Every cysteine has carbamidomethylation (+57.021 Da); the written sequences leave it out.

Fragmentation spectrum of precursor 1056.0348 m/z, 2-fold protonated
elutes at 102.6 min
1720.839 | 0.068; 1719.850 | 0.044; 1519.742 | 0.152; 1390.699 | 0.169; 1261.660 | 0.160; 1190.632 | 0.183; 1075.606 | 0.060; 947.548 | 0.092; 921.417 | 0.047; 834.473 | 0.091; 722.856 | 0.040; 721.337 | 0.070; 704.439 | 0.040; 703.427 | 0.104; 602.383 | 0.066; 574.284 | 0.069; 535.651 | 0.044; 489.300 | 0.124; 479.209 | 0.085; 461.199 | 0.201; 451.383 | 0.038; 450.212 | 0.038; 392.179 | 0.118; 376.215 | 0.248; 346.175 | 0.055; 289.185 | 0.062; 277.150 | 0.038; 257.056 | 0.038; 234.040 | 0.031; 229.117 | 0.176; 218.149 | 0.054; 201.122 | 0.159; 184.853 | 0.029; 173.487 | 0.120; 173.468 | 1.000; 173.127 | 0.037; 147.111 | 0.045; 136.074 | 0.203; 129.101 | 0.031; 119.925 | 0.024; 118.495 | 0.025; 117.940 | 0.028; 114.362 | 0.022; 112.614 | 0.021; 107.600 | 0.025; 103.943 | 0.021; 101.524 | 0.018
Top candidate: DLYSLEEADQLMTLISAAK [0.99]
Chemical formula: C92H151N21O33S
Calculated mass: 2110.0504 Da
Precursor error: +2.2 ppm
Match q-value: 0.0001
Neutral mass: 2110.055 Da
Labelled peaks:
1720.839 | 0.068 (y16 isotope); 1719.850 | 0.044 (y16); 1519.742 | 0.152 (y14); 1390.699 | 0.169 (y13); 1261.660 | 0.160 (y12); 1190.632 | 0.183 (y11); 1075.606 | 0.060 (y10); 947.548 | 0.092 (y9); 921.417 | 0.047 (b8); 834.473 | 0.091 (y8); 722.856 | 0.040 (none); 721.337 | 0.070 (b6); 704.439 | 0.040 (none); 703.427 | 0.104 (y7); 602.383 | 0.066 (y6); 574.284 | 0.069 (b5-H2O); 535.651 | 0.044 (none); 489.300 | 0.124 (y5); 479.209 | 0.085 (b4); 461.199 | 0.201 (b4-H2O); 451.383 | 0.038 (none); 450.212 | 0.038 (none); 392.179 | 0.118 (b3); 376.215 | 0.248 (y4); 346.175 | 0.055 (int. LMT); 289.185 | 0.062 (y3); 277.150 | 0.038 (int. LY); 257.056 | 0.038 (none); 234.040 | 0.031 (none); 229.117 | 0.176 (b2); 218.149 | 0.054 (y2); 201.122 | 0.159 (a2); 184.853 | 0.029 (none); 173.487 | 0.120 (none); 173.468 | 1.000 (none); 173.127 | 0.037 (none); 147.111 | 0.045 (y1); 136.074 | 0.203 (Imm-Y); 129.101 | 0.031 (y1-H2O); 119.925 | 0.024 (none); 118.495 | 0.025 (none); 117.940 | 0.028 (none); 114.362 | 0.022 (none); 112.614 | 0.021 (none); 107.600 | 0.025 (none); 103.943 | 0.021 (none); 101.524 | 0.018 (none)

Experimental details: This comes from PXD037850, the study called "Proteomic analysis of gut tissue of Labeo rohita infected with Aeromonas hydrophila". The sample was sourced from Labeo rohita. Conditions of this sample: material: intestine tissue; treatment: vehicle (PBS injection); time: 48 hours post infection. Proteins were subjected to digestion with trypsin. MS instrument: Orbitrap Fusion | fragmentation: HCD.